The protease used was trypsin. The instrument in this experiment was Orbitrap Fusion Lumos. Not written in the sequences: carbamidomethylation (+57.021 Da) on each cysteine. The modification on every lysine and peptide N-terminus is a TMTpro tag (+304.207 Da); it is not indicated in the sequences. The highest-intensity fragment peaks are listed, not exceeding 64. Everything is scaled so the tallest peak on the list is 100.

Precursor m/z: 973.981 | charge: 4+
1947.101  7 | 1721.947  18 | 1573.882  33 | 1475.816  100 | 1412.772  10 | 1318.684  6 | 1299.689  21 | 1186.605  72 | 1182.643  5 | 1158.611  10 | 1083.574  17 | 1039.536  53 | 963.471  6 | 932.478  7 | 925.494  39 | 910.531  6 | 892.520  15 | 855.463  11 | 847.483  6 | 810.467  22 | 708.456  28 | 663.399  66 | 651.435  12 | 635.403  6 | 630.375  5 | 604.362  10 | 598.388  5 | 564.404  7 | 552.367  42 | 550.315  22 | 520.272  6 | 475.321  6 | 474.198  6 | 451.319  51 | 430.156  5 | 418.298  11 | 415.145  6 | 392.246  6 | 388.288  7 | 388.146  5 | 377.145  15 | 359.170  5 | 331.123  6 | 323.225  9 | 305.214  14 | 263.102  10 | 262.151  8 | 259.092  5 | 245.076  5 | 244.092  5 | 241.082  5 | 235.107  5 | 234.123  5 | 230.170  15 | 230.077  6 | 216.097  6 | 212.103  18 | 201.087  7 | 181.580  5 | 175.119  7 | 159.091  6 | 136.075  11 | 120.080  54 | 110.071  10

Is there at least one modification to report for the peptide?
Yes, specifically oxidation on W25.

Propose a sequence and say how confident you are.
SGTIFDNFLITNDEAYAEEFGNETW(ox)GVTK
How sure: probable
Also possible: none close

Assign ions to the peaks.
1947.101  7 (?) | 1721.947  18 (?) | 1573.882  33 (?) | 1475.816  100 (?) | 1412.772  10 (b10) | 1318.684  6 (?) | 1299.689  21 (b9) | 1186.605  72 (b8) | 1182.643  5 (?) | 1158.611  10 (a8) | 1083.574  17 (?) | 1039.536  53 (b7) | 963.471  6 (?) | 932.478  7 (?) | 925.494  39 (b6) | 910.531  6 (y5) | 892.520  15 (y5-H2O) | 855.463  11 (?) | 847.483  6 (?) | 810.467  22 (b5) | 708.456  28 (y4) | 663.399  66 (b4) | 651.435  12 (y3) | 635.403  6 (a4) | 630.375  5 (?) | 604.362  10 (?) | 598.388  5 (?) | 564.404  7 (?) | 552.367  42 (y2) | 550.315  22 (b3) | 520.272  6 (?) | 475.321  6 (?) | 474.198  6 (?) | 451.319  51 (y1) | 430.156  5 (internal NDEA) | 418.298  11 (?) | 415.145  6 (?) | 392.246  6 (b1) | 388.288  7 (?) | 388.146  5 (?) | 377.145  15 (internal FDN) | 359.170  5 (internal W(ox)GV) | 331.123  6 (internal TND) | 323.225  9 (?) | 305.214  14 (tag ion) | 263.102  10 (internal FD) | 262.151  8 (?) | 259.092  5 (internal EE) | 245.076  5 (internal DE) | 244.092  5 (internal NE) | 241.082  5 (internal EE-H2O) | 235.107  5 (internal AY) | 234.123  5 (?) | 230.170  15 (?) | 230.077  6 (internal DN) | 216.097  6 (internal TN) | 212.103  18 (?) | 201.087  7 (internal EA) | 181.580  5 (?) | 175.119  7 (?) | 159.091  6 (immonium W) | 136.075  11 (immonium Y) | 120.080  54 (immonium F) | 110.071  10 (?)

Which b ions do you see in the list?
b1, b3, b4, b5, b6, b7, b8, b9 and b10.